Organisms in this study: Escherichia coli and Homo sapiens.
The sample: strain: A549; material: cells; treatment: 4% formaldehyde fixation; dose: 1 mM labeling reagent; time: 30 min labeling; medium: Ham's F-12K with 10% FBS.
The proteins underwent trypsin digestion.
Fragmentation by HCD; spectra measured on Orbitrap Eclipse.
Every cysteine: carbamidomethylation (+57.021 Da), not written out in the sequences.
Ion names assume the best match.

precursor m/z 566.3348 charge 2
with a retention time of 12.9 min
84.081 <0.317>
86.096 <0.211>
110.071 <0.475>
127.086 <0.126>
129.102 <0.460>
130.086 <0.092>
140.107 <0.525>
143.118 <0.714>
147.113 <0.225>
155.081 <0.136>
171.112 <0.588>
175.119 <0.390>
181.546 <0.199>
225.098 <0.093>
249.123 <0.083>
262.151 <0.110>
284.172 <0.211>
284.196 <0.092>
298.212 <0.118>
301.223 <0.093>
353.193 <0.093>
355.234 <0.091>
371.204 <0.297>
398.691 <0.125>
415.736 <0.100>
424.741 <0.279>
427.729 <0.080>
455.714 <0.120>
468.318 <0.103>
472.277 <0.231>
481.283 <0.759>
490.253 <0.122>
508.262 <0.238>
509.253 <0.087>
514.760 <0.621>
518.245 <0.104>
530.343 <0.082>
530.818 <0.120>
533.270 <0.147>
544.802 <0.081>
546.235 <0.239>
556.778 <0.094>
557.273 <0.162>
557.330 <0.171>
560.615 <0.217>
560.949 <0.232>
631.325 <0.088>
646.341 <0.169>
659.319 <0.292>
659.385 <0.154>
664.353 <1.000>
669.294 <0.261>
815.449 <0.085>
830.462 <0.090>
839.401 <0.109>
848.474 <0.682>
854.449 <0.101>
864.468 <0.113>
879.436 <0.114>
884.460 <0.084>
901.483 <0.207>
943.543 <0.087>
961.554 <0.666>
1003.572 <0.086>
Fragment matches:
y1 +K	147.113
y2 +H	284.172
y3 +S	371.204
y4 +H	508.262
y6 +GV	664.353
y7 +K[Propionyl]	848.474
y7²⁺	424.741
y8 +L	961.554
y8²⁺	481.283
y9²⁺ +V	530.818
b2 +AV	171.112
b3 +L	284.196
b4 +K[Propionyl]	468.318
y1-H2O	129.102
y1-NH3	130.086
y3-H2O	353.193
y4-H2O	490.253
y6-H2O	646.341
y7-H2O	830.462
y7-H2O²⁺	415.736
y8-H2O	943.543
y8-H2O²⁺	472.277
a2	143.118
p-H2O²⁺	557.330
int(HS)	225.098
int(LK[Propionyl])	298.212
int(LK[Propionyl]G)	355.234
Imm-K-NH3	84.081
Imm-L/I	86.096
Imm-H	110.071
Top hit: AVLK[Propionyl]GVHSHK [0.90]
PTMs: propionylation on K4
Elemental formula: C51H86N16O13
Explained intensity: 61%
Bonds covered: 8 of 9
Organism: Homo sapiens
Precursor neutral mass: 1130.655 Da